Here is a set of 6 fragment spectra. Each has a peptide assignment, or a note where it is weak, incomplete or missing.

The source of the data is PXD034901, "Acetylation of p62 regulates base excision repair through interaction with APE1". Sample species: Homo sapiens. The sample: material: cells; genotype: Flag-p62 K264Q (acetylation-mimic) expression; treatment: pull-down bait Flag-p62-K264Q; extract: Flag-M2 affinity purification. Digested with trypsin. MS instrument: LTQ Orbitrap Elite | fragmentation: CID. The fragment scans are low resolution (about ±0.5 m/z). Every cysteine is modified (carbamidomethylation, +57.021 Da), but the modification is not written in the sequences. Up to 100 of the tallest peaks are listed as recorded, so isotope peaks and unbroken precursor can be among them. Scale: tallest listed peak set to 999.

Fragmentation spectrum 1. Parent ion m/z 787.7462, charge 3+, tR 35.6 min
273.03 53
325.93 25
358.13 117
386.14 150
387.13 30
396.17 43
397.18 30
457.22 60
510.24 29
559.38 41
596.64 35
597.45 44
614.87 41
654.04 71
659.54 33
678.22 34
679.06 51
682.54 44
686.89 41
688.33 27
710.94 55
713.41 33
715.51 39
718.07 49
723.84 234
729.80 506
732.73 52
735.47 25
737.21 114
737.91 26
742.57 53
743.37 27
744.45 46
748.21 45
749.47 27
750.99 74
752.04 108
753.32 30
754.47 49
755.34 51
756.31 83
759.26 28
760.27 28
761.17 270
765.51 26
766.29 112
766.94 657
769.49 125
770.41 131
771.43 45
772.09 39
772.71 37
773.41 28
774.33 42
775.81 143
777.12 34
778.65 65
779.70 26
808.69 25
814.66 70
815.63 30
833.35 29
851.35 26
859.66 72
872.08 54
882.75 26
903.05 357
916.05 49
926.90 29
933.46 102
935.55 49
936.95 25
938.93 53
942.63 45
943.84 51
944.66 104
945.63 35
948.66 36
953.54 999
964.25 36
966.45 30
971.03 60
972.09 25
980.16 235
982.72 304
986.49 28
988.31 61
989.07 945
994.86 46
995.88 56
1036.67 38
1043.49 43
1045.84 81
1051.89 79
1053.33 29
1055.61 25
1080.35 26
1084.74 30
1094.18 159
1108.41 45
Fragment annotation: 713.41 y6, 814.66 y7 +T, 942.63 y8 +Q, 729.80 y20³⁺, 273.03 b2 +[Formyl]-M[Oxidation]P, 386.14 b3 +L, 457.22 b4 +A, 358.13 a3, 387.13 b3 M+1, 815.63 y7 M+1
Peptide call: [Formyl]-M[Oxidation]PLATSTDHGHNLQTVQLLIK
How sure: fairly confident, 85%
Calculated monoisotopic mass: 2360.2158 Da | Error: +0.4 ppm | Share of listed intensity explained: 12% | Measured neutral mass: 2360.217 Da

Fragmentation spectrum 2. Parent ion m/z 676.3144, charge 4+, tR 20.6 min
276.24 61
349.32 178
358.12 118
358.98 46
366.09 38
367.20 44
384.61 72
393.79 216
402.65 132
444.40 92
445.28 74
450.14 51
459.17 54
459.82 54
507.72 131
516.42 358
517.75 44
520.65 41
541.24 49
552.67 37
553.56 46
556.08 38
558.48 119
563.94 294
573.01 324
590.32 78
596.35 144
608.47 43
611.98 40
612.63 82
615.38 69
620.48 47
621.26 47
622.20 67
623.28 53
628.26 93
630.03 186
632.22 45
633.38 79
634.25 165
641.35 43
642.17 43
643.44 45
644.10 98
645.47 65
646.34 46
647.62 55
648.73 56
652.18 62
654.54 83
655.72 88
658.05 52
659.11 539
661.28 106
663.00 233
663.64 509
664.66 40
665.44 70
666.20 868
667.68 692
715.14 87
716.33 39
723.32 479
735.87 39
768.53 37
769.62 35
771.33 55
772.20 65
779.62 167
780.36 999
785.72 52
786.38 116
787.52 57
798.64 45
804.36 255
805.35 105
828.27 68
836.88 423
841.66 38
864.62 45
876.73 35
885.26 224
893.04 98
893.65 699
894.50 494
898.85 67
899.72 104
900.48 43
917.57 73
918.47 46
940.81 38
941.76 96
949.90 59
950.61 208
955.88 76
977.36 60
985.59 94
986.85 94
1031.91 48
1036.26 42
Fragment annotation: 276.24 y2 +TR, 666.20 y11²⁺, 444.40 y11³⁺, 723.32 y12²⁺ +N, 836.88 y14²⁺ +LN, 893.65 y15²⁺ +N, 985.59 y17²⁺ +AI, 632.22 b5, 804.36 b7 +TA, 402.65 b7²⁺, 917.57 b8 +I, 516.42 b9²⁺ +N, 573.01 b10²⁺ +L, 630.03 b11²⁺ +N, 786.38 b7-H2O, 787.52 b7-H2O M+1, 805.35 b7 M+1, 918.47 b8 M+1
Peptide call: [Formyl]-HHNQSTAINLNNPESQSM[Oxidation]HLETR
How sure: doubtful, 30%
Other candidates: HHNQS[Formyl]TAINLNNPESQSM[Oxidation]HLETR [doubtful, 25%]; HHNQST[Formyl]AINLNNPESQSM[Oxidation]HLETR [doubtful, 5%]
Measured neutral mass: 2701.228 Da

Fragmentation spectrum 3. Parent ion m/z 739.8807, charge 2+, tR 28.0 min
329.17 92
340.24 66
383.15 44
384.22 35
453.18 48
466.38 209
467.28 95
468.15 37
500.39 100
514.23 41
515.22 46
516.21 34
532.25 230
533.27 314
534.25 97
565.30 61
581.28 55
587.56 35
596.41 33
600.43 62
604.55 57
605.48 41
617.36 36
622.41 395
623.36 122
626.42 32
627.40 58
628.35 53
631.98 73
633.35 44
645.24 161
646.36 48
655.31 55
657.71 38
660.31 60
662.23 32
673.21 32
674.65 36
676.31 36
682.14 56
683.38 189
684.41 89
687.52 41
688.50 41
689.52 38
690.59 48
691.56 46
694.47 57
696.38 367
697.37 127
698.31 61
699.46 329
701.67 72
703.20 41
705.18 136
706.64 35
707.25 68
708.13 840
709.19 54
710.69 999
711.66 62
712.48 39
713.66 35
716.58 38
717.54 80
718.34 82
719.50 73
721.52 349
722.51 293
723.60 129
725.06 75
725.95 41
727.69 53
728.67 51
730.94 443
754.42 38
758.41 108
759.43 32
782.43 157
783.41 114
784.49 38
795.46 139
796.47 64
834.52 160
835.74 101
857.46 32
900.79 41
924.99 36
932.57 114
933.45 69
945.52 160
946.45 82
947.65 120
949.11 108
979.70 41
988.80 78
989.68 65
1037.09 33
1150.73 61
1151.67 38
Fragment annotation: 329.17 y3 +GPR, 466.38 y4 +H, 565.30 y5 +V, 622.41 y6 +G, 721.52 y7 +V, 834.52 y8 +L, 947.65 y9 +L, 532.25 b5, 645.24 b6 +L, 758.41 b7 +L, 857.46 b8 +V, 1150.73 b11 +GVH, 514.23 b5-H2O, 515.22 b5-NH3, 627.40 b6-H2O, 617.36 a6, 730.94 parent-H2O²⁺, 623.36 y6 M+1, 646.36 b6 M+1, 759.43 b7 M+1, 1151.67 b11 M+1
Peptide call: [Formyl]-AGNNM[Oxidation]LLVGVHGPR
How sure: leaning, 75%
Measured neutral mass: 1477.747 Da

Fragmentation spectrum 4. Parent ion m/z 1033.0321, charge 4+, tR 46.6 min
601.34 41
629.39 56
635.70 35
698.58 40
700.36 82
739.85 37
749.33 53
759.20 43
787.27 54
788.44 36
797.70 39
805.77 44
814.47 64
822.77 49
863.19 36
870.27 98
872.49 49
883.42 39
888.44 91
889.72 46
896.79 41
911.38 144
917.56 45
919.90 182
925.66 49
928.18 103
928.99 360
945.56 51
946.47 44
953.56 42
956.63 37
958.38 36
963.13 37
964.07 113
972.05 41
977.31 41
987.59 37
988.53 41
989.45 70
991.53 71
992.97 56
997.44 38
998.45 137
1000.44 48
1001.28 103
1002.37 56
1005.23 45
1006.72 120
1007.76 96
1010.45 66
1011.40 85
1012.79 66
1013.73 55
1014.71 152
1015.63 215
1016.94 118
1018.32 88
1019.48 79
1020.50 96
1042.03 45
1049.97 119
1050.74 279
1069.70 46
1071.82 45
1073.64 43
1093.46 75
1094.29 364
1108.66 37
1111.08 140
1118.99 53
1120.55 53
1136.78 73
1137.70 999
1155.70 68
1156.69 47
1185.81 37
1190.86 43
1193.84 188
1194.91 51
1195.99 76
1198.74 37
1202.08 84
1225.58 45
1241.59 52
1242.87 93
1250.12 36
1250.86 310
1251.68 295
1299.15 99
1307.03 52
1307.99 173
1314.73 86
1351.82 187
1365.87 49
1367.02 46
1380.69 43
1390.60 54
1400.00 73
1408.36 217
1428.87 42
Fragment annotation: 872.49 y8, 1155.70 y11 +PGE, 1365.87 y13 +PL, 1049.97 y19²⁺, 1193.84 y22²⁺ +LSS, 1250.86 y23²⁺ +N, 629.39 b5, 700.36 b6 +A, 888.44 b8 +ST, 945.56 b9 +G, 1073.64 b10 +Q, 1314.73 b12 +QL, 1015.63 b19²⁺, 1006.72 b19-H2O²⁺, 1242.87 b23-H2O²⁺, 1156.69 y11 M+1, 1367.02 y13 M+1
Peptide call: RLETEASTGQQLNSLNLSSPFDLNFPLPGEKGPACLVK at M+1
How sure: tentative, 60%
Other candidates: RLETEASTGQQLNSLNLSSPFDLN[Deamidated]FPLPGEKGPACLVK [doubtful, 25%]
Measured neutral mass: 4128.099 Da (M+1 peak)

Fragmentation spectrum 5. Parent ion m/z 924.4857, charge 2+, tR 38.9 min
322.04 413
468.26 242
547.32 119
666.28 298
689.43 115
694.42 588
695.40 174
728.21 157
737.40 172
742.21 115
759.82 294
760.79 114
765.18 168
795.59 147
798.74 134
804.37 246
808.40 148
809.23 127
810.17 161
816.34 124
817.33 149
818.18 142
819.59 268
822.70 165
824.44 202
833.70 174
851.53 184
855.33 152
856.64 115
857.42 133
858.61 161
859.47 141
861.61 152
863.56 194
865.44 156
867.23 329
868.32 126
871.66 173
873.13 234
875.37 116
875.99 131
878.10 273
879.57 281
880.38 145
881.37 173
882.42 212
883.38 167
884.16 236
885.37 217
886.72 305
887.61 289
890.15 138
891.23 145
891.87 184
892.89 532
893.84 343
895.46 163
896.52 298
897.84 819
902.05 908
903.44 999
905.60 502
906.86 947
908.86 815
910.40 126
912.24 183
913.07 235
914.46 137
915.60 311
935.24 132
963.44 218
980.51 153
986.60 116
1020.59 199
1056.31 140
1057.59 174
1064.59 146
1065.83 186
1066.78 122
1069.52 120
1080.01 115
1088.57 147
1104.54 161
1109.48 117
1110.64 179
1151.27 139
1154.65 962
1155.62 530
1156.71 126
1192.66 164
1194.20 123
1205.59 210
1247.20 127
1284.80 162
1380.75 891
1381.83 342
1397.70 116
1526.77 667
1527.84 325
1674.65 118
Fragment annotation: 322.04 y2 +FR, 986.60 y8, 1057.59 y9 +A, 1154.65 y10 +P, 1380.75 y12 +PE, 468.26 b4, 694.42 b6 +PE, 1020.59 b10, 1284.80 b12 +YT, 1397.70 b13 +L, 1526.77 b14 +E, 547.32 b5-H2O or y4-NH3, 915.60 parent-H2O²⁺, 695.40 b6 M+1, 1155.62 y10 M+1, 1381.83 y12 M+1, 1527.84 b14 M+1
Peptide call: [Formyl]-LVARPEPATGYTLEFR
How sure: leaning, 65%
Measured neutral mass: 1846.957 Da

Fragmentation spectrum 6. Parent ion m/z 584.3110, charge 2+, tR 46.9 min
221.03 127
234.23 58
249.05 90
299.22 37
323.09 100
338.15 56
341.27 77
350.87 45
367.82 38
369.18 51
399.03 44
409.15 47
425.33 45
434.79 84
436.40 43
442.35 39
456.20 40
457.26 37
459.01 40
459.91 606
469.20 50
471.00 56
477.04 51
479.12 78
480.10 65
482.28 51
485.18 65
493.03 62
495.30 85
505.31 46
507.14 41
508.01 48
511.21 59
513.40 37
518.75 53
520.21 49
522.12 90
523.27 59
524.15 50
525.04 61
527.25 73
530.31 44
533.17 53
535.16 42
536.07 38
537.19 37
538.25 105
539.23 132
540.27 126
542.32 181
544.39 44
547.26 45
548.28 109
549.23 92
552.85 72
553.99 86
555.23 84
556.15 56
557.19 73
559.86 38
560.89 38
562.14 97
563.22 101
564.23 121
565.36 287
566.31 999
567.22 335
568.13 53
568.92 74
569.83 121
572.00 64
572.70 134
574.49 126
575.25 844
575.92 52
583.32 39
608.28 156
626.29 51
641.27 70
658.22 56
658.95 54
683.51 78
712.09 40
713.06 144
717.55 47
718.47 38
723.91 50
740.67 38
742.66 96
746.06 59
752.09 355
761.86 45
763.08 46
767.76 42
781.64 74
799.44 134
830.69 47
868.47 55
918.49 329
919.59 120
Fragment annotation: 338.15 y2 +YR, 485.18 y3 +F, 542.32 y4 +G, 742.66 y6 +TV, 799.44 y7 +G, 369.18 b3 +[Formyl]-LNL, 527.25 b5 +GT, 626.29 b6 +V, 683.51 b7 +G, 409.15 b4-NH3, 608.28 b6-H2O, 341.27 a3, 575.25 parent-H2O²⁺
Peptide call: [Formyl]-LNLGTVGFYR
How sure: leaning, 80%
Measured neutral mass: 1166.607 Da